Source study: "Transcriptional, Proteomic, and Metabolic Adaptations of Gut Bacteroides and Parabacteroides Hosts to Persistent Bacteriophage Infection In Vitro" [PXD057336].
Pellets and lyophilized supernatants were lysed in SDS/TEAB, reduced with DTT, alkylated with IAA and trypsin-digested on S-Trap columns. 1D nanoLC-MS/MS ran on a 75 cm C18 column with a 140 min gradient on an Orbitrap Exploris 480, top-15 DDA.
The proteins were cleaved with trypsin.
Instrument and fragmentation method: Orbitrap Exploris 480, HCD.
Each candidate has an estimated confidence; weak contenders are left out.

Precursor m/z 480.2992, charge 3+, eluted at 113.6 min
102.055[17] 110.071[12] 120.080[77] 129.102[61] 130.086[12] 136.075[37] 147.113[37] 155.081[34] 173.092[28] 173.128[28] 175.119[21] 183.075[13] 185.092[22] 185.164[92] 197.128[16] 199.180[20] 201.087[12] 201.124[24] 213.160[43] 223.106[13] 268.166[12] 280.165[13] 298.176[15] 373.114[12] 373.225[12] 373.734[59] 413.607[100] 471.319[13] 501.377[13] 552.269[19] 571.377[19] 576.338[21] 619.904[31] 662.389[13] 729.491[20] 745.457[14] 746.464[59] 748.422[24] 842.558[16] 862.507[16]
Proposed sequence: EAPSLVLIDKLLK
Confidence: very high
Close rivals: n/a
Modified residues: none
Chemical formula: C67H119N15O19
Precursor error: -3.4 ppm
Cleavages seen: 7 of 12
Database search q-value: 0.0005
Neutral mass: 1437.876 Da
Residues the ladder does not order: E1-A2, S4-L5, I8-D9, K10-L12
Fragment annotation:
102.055: a1
129.102: y1-H2O
130.086: y1-NH3
147.113: y1
173.092: a2
183.075: b2-H2O
201.087: b2
280.165: internal PSL-H2O
298.176: internal PSL
413.607: y11+++
471.319: y8++
501.377: y4
571.377: y10++
619.904: y11++
729.491: y6
842.558: y7